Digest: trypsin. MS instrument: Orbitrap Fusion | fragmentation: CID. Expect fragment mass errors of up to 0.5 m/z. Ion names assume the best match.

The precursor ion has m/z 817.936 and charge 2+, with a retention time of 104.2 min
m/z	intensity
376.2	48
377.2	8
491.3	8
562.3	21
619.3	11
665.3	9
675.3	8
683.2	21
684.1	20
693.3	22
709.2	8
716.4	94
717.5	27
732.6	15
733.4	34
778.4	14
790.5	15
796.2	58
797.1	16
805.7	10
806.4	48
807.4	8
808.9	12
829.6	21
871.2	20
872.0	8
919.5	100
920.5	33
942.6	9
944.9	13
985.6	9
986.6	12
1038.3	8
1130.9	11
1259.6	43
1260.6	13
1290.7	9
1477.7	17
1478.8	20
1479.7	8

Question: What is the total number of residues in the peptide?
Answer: 10 residues.

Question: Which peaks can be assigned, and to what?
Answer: 376.2 is y1, 377.2 is y1 iso1, 491.3 is y2, 562.3 is b3, 619.3 is y3, 665.3 is a4, 675.3 is b4-H2O, 693.3 is b4, 716.4 is y4, 717.5 is y4 iso1, 806.4 is b5, 807.4 is b5 iso1, 808.9 is precursor-H2O++, 829.6 is y5, 919.5 is b6, 920.5 is b6 iso1, 942.6 is y6, 1130.9 is y8, 1259.6 is b9, 1260.6 is b9 iso1, 1290.7 is y9

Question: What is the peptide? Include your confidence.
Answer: (tmt)-DC(cam)GMILPQDK(tmt)
Estimated confidence: very strong

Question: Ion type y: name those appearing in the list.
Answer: y1, y2, y3, y4, y5, y6, y8 and y9.

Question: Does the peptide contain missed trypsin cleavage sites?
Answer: None present.